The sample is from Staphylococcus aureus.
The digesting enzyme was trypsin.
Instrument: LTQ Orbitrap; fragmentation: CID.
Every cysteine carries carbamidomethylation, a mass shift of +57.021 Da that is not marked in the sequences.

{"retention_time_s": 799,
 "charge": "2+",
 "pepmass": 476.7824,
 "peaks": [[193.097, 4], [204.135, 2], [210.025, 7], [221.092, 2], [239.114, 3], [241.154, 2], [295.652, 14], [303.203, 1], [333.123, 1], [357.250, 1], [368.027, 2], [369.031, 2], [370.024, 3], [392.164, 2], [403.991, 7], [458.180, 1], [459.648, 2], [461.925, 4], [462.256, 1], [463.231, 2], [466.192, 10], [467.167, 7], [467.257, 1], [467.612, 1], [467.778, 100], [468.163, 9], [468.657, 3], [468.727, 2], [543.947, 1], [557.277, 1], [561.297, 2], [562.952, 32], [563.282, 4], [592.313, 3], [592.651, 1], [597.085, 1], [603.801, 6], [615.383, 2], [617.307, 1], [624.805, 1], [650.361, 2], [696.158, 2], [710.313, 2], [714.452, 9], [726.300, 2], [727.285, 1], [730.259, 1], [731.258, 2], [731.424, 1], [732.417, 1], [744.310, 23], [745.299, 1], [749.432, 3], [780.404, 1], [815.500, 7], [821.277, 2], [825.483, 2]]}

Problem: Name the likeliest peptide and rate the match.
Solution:
1) HTVAQIVGK (very strong, 99%)

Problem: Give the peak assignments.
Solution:
467.78  precursor-H2O²⁺
714.45  y7
815.50  y8
239.11  b2
749.43  b7
615.38  y6
204.14  y2
650.36  b6
731.42  b7-H2O
303.20  y3

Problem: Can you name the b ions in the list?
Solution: b2, b6 and b7.

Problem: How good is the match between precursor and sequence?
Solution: Theoretical m/z = 476.7824, thus error = +0.1 ppm.